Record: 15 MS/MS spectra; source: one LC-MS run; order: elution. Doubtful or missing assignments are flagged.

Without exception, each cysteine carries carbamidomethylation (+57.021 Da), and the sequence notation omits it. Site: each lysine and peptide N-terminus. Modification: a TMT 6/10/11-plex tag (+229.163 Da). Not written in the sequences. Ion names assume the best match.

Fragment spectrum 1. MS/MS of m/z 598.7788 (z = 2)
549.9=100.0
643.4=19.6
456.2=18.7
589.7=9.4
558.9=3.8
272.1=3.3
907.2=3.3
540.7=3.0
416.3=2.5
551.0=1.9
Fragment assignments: y2 (272.1), y4 (456.2), b2 (416.3), b5-98 (643.4), b7-18 (907.2), p-98^2 (549.9), p-18^2 (589.7)
Interpretation: ADSAS(ph)PSPR
Match confidence: 75%
Also possible: ADS(ph)ASPSPR, probability 15%
These differ only in where the modification sits.

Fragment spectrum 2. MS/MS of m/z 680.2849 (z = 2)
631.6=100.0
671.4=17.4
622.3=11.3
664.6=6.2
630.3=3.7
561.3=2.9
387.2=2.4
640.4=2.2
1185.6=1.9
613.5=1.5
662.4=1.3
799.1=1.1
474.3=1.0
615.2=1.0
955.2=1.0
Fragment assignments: y3 (387.2), y4 (474.3), b3 (561.3), b4-98 (630.3), p-98^2 (631.6), p-18^2 (671.4)
Interpretation: DTDS(ph)TGSPDR
Match confidence: 80%
Also possible: DTDST(ph)GSPDR, probability 10%
These differ only in where the modification sits.

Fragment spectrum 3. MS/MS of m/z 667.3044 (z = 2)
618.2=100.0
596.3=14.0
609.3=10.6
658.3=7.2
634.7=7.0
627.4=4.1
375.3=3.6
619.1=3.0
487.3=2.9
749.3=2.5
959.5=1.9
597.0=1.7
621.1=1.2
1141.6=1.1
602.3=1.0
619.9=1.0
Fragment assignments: y3 (375.3), y6 (749.3), b6 (959.5), b3-98 (487.3), b8-18 (1141.6), p-18^2 (658.3)
Interpretation: STS(ph)MQDTVR
Match confidence: 40%
Also possible: S(ph)TSMQDTVR, probability 30%; ST(ph)SMQDTVR, probability 20%
These differ only in where the modification sits.

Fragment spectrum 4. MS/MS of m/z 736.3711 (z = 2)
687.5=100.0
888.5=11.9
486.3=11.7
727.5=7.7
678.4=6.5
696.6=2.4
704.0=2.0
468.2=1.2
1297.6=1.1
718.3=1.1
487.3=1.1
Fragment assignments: y4 (486.3), b11 (1297.6), b8-98 (888.5), p-98^2 (687.5), p-18^2 (727.5), y4 M+1 (487.3)
Interpretation: TATSASAS(ph)PTLR
Match confidence: 35%
Also possible: TATS(ph)ASASPTLR, probability 5%; TATSAS(ph)ASPTLR, probability 5%
These differ only in where the modification sits.

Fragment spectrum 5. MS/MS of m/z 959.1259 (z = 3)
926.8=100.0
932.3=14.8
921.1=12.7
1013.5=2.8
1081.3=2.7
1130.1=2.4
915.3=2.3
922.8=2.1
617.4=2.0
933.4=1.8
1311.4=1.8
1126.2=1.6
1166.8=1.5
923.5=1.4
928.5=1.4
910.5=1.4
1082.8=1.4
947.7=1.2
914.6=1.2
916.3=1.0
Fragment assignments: y3 (617.4), y14^2 (932.3), b7 (1013.5), b18^2 (1130.1), b18-98^2 (1081.3), p-98^3 (926.8)
Interpretation: TQS(ph)SGQDGRPQEEPHAEDLQK
Match confidence: 25%
Also possible: TQSS(ph)GQDGRPQEEPHAEDLQK, probability 25%; T(ph)QSSGQDGRPQEEPHAEDLQK, probability 15%
These differ only in where the modification sits.

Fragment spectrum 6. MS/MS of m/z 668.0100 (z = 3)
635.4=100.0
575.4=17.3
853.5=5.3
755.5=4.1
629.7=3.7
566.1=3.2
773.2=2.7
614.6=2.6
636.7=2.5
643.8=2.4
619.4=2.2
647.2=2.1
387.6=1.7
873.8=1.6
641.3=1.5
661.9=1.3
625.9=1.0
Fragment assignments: y7^2 (575.4), b5 (853.5), b5-98 (755.5), b8-98^2 (566.1), b9-98^2 (643.8), p-98^3 (635.4)
Interpretation: GRS(ph)QDYPDRLEK
Match confidence: 90%
Theoretical neutral mass: 2001.0086 Da | Share of listed intensity explained: 85%

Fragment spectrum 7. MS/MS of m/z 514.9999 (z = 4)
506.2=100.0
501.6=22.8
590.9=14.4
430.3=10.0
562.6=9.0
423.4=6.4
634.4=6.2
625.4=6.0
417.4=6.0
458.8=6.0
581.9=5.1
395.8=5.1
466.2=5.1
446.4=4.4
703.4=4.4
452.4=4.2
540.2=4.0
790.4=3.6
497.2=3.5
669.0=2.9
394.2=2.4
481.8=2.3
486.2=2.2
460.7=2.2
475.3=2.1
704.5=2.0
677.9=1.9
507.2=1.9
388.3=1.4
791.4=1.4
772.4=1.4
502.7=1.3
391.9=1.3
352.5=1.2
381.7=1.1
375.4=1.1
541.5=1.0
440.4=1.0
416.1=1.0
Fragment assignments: y8^2 (562.6), y9^2 (590.9), y10^2 (634.4), b2 (540.2), b3 (703.4), b4 (790.4), y2-17 (430.3), b3 M+1 (704.5), b4 M+1 (791.4)
Interpretation: FYYSSGSSS(ph)PTHAK
Match confidence: 70%
Also possible: FYYSS(ph)GSSSPTHAK, probability 10%; FYYSSGSS(ph)SPTHAK, probability 5%; FYYSSGS(ph)SSPTHAK, probability 5%
These differ only in where the modification sits.

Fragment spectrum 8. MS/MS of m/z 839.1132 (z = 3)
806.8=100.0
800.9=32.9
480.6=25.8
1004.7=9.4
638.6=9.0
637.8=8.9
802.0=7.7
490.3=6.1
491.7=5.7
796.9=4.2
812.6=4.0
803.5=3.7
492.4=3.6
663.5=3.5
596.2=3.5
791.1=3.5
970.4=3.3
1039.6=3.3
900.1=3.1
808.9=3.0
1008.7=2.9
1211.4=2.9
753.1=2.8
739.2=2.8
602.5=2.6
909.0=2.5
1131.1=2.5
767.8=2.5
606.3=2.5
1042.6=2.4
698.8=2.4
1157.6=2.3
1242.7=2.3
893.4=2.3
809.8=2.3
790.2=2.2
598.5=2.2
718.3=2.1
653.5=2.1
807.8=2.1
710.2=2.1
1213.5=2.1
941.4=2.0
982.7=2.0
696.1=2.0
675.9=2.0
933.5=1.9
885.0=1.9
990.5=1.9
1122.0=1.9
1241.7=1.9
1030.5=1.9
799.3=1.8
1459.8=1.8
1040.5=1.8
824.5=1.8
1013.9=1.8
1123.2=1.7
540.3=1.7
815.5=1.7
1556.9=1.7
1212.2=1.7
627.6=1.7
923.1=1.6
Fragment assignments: y3 (602.5), y4^2 (480.6), b3 (638.6), b5 (812.6), b9 (1241.7), b12 (1556.9), b4-98 (627.6), b13-98^2 (909.0), p-98^3 (806.8)
Interpretation: NLT(ph)SSSLNDISDKPEK
Match confidence: 50%
Also possible: NLTS(ph)SSLNDISDKPEK, probability 20%; NLTSS(ph)SLNDISDKPEK, probability 15%; NLTSSS(ph)LNDISDKPEK, probability 10%
These differ only in where the modification sits.

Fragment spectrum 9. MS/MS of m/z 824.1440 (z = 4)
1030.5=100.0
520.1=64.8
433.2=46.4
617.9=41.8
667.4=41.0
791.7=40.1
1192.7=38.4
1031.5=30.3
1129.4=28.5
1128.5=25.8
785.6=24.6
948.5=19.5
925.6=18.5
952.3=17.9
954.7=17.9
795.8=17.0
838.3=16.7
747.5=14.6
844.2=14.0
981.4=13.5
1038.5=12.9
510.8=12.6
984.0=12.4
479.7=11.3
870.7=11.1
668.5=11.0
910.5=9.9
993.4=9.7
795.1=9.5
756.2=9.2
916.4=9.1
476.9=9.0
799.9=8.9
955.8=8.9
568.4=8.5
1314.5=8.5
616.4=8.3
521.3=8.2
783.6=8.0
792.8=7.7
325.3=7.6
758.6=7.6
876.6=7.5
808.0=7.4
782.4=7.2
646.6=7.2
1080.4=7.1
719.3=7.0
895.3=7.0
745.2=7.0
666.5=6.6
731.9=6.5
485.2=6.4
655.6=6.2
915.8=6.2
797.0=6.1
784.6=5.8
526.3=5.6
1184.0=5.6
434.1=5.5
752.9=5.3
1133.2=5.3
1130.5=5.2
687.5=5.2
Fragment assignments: y2 (433.2), y3 (520.1), y4 (667.4), y5 (782.4), y6 (910.5), y7 (1038.5), y9^2 (617.9), y15^2 (993.4), y17^2 (1133.2), b5 (719.3), b17^2 (1030.5), b19^2 (1128.5), b20^2 (1192.7), b22^2 (1314.5), y15-18^2 (984.0), b17-98^2 (981.4), p-98^4 (799.9), y2 M+1 (434.1), y3 M+1 (521.3), y4 M+1 (668.5)
Interpretation: TEGDSPAAALS(ph)PQMHQEPVQQDFSGK
Match confidence: 85%
Theoretical neutral mass: 3292.5477 Da | Share of listed intensity explained: 49% | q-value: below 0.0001

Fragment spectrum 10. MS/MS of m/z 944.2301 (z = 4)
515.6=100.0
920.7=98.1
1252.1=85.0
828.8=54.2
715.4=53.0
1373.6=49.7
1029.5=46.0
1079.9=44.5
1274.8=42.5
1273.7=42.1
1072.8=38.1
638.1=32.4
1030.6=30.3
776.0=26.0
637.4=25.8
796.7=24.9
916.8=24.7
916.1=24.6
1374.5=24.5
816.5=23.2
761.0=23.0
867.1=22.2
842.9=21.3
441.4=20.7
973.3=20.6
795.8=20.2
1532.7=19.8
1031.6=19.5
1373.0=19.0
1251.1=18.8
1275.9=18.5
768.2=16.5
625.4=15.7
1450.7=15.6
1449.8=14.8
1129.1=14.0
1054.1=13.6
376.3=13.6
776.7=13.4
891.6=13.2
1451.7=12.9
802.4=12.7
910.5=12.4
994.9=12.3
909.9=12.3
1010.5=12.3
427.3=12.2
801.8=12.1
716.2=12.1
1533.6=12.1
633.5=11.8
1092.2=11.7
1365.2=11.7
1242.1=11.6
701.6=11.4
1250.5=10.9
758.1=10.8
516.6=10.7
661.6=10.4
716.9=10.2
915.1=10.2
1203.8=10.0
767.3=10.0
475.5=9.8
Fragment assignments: y1 (376.3), y2 (475.5), y4 (633.5), y8 (1029.5), y8^2 (515.6), y10 (1273.7), y10^2 (637.4), y13^2 (916.1), y16^3 (715.4), y17^3 (776.0), b6 (891.6), b11 (1449.8), b20^2 (1373.6), b12-98 (1532.7), b16-98^2 (973.3), b18-18^2 (1242.1), y16^2 or b17^2 (1072.8), b18^2 or b19-98^2 (1251.1), y8 M+1 (1030.6), y10 M+1 (1274.8), b11 M+1 (1450.7), b12-98 M+1 (1533.6)
Interpretation: TQSESETQESLT(ph)PSEVTKPFPPSDASVK
Match confidence: 45%
Also possible: TQSESETQES(ph)LTPSEVTKPFPPSDASVK, probability 25%; TQSESETQESLTPS(ph)EVTKPFPPSDASVK, probability 15%
These differ only in where the modification sits.

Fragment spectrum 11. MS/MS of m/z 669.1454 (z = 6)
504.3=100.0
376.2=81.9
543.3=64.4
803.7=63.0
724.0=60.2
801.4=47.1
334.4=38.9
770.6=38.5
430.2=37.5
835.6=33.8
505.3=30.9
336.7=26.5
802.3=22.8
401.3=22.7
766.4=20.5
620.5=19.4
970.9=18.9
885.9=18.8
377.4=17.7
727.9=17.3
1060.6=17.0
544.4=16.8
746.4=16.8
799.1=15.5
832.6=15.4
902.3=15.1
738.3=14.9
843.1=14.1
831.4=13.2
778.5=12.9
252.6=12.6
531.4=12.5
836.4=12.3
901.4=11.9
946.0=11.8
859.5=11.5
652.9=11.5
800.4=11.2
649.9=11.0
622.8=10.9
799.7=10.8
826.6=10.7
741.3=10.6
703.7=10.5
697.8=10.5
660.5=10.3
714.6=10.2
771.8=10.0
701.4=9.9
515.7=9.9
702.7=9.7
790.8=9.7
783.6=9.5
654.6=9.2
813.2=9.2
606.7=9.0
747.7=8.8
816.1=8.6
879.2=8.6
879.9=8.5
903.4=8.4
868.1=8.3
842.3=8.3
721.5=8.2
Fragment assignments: y1 (376.2), y2 (504.3), y3^2 (334.4), y5 (901.4), y6^2 (515.7), b2 (430.2), b3 (543.3), b5 (801.4), p-98^6 (652.9), y1 M+1 (377.4), y2 M+1 (505.3), b3 M+1 (544.4), b5 M+1 (802.3)
Interpretation: AELEEMEEVHPS(ph)DEEEEETKAESFYQK
Match confidence: 35%
Also possible: AELEEMEEVHPSDEEEEET(ph)KAESFYQK, probability 30%; AELEEMEEVHPSDEEEEETKAES(ph)FYQK, probability 25%
These differ only in where the modification sits.

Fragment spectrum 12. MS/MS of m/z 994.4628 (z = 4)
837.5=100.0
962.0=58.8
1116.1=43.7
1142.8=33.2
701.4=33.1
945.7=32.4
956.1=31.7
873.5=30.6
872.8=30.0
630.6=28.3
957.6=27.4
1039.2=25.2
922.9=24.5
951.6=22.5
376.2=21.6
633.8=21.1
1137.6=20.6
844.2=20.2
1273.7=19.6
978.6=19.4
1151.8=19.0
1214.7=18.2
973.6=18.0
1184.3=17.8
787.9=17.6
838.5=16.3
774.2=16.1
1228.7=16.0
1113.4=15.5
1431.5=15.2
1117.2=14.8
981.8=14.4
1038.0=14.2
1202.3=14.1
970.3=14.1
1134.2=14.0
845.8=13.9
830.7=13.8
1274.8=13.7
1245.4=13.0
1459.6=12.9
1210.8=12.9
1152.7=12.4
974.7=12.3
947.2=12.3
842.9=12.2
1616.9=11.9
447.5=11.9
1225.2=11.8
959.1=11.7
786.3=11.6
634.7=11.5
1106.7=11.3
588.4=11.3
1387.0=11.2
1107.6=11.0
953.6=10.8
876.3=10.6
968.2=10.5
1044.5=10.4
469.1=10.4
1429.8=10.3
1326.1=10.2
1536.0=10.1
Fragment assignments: y6 (701.4), y15^2 (837.5), y19^2 (1038.0), y24^2 (1245.4), y25^2 (1273.7), b7 (957.6), b12 (1429.8), b18^2 (951.6), b21^2 (1116.1), b22^2 (1151.8), b22-18^2 (1142.8), p-98^4 (970.3)
Interpretation: GFPELALGTQDAGSEGAADDVAPSS(ph)PNPALEAPTQER
Match confidence: 80%
Also possible: GFPELALGTQDAGSEGAADDVAPS(ph)SPNPALEAPTQER, probability 10%
These differ only in where the modification sits.

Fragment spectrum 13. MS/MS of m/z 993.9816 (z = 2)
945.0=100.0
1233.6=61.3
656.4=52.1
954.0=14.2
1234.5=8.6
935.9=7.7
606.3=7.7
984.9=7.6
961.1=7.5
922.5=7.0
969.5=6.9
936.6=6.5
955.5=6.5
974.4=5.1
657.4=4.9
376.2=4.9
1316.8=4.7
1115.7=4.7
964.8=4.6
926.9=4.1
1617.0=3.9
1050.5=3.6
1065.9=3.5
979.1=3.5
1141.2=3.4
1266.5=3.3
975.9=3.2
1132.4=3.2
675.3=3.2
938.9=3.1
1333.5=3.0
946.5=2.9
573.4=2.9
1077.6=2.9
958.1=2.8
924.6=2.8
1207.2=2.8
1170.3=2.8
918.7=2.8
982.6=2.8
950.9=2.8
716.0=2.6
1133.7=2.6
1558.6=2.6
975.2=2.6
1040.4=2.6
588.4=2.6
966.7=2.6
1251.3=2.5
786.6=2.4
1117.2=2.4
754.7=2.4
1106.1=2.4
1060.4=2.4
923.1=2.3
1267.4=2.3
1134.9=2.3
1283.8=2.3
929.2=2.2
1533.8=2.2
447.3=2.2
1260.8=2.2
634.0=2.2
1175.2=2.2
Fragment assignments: y5 (606.3), y11 (1233.6), b3 (573.4), b6 (922.5), y5-18 (588.4), y12-98 (1316.8), b4-98 (656.4), b10-98 (1283.8), p-98^2 (945.0), b4-98 M+1 (657.4)
Interpretation: TLET(ph)PAAQMEGFLNR
Match confidence: 90%
Theoretical neutral mass: 1985.9485 Da | Share of listed intensity explained: 55% | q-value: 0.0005

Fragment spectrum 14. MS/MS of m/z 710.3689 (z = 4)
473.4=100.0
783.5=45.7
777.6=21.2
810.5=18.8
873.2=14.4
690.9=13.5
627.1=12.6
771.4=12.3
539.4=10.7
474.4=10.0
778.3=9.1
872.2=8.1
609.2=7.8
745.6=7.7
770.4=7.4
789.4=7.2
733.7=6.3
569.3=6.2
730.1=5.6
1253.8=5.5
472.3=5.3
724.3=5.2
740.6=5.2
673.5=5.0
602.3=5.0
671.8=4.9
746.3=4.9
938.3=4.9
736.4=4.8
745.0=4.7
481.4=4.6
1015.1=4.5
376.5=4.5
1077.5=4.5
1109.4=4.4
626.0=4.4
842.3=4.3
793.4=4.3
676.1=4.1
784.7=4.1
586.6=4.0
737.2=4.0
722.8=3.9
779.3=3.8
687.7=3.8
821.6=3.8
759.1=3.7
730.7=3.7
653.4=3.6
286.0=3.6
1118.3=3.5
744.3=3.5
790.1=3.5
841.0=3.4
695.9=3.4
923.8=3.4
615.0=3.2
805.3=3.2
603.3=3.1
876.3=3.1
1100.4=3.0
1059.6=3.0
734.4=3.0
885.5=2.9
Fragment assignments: y2 (473.4), y3 (586.6), y14^2 (872.2), y17^2 (1015.1), b6 (810.5), b11^2 (653.4), y2 M+1 (474.4)
Interpretation: SAPS(ph)SAPSTPLSTDAPEFLSIPK
Match confidence: 30%
Also possible: SAPSS(ph)APSTPLSTDAPEFLSIPK, probability 25%; S(ph)APSSAPSTPLSTDAPEFLSIPK, probability 20%; SAPSSAPST(ph)PLSTDAPEFLSIPK, probability 10%
These differ only in where the modification sits.

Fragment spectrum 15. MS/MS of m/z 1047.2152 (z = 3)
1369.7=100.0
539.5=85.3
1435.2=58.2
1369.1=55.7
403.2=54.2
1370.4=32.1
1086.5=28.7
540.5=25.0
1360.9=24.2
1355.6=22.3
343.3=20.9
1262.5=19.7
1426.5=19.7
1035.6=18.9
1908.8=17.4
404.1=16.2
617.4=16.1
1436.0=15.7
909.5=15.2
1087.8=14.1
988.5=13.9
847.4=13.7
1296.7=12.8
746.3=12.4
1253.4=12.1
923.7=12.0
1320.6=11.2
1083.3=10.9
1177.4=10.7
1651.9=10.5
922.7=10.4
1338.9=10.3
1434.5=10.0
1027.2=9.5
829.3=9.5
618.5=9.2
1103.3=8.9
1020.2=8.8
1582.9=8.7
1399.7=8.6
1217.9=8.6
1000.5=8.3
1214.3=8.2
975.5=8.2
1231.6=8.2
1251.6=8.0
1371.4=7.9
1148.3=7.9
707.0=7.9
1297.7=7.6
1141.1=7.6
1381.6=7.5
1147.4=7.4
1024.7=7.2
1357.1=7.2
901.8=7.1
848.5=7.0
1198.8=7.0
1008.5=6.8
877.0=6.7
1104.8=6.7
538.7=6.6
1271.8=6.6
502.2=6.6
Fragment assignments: y3 (403.2), y4 (502.2), y5 (617.4), y6 (746.3), y7 (847.4), y8 (975.5), y10 (1231.6), y16^2 (922.7), b1 (343.3), b3 (539.5), b10 (1296.7), b18^2 (1083.3), b19^2 (1147.4), b21^2 (1262.5), b23^2 (1369.1), b24^2 (1435.2), y7-18 (829.3), b8-98 (988.5), b10-98 (1198.8), b21-18^2 (1253.4), b23-98^2 (1320.6), b25-98^2 (1434.5), b8 or y9-17 (1086.5), y3 M+1 (404.1), b3 M+1 (540.5), y7 M+1 (848.5), b10 M+1 (1297.7)
Interpretation: IPVPSS(ph)PVPIATIDLVQQQTEDVMPR
Match confidence: 80%
Also possible: IPVPS(ph)SPVPIATIDLVQQQTEDVMPR, probability 15%
These differ only in where the modification sits.

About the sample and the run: Sample: Mus musculus. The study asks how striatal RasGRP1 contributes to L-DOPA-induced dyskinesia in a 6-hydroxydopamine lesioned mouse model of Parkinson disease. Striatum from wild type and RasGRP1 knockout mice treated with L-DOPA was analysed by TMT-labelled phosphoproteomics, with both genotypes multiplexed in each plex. Sample conditions: material: striatum; treatment: L-DOPA; extract: phosphopeptide enrichment (Fe-NTA). The enzyme used for digestion was trypsin. Mass spectrometer Orbitrap Fusion, fragmentation CID. Expect fragment mass errors of up to 0.5 m/z.